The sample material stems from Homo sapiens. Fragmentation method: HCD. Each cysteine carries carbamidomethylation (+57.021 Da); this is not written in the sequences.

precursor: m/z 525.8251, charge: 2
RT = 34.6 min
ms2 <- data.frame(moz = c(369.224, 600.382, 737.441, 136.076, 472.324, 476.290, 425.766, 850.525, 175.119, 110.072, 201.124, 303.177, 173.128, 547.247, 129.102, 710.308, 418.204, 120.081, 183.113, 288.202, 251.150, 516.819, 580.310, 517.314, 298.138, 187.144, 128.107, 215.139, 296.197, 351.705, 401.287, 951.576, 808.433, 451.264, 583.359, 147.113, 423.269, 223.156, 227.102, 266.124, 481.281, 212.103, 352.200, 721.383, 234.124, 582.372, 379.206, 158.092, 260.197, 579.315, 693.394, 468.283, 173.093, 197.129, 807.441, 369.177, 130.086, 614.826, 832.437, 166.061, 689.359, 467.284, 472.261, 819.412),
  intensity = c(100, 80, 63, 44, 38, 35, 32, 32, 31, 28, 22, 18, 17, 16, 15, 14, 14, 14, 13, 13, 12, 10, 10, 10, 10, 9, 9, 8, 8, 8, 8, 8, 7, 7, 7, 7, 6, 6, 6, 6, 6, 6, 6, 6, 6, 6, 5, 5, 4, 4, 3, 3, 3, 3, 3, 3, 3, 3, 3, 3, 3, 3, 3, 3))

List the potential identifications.
1. VTLHQALLR (prob. 0.99)

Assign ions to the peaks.
* 175.119 = y1
* 288.202 = y2
* 401.287 = y3
* 472.324 = y4
* 600.382 = y5
* 737.441 = y6
* 369.224 = y6++
* 850.525 = y7
* 425.766 = y7++
* 951.576 = y8
* 476.290 = y8++
* 201.124 = b2
* 451.264 = b4
* 158.092 = y1-NH3
* 583.359 = y5-NH3
* 467.284 = y8-H2O++
* 183.113 = b2-H2O
* 296.197 = b3-H2O
* 173.128 = a2
* 423.269 = a4
* 516.819 = parent-H2O++
* 517.314 = parent-NH3++
* 187.144 = int TL-CO
* 197.129 = int TL-H2O
* 215.139 = int TL
* 223.156 = int LH-CO
* 251.150 = int LH
* 266.124 = int HQ
* 352.200 = int TLH
* 379.206 = int LHQ
* 110.072 = immonium H

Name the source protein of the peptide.
Ran guanine nucleotide release factor (RANGRF, Q9HD47), residues 122 to 130.

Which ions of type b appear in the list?
b2 and b4.

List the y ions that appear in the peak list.
y1, y2, y3, y4, y5, y6, y7 and y8.

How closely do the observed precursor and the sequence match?
From the calculated m/z, 525.8246, an error of +1.0 ppm follows.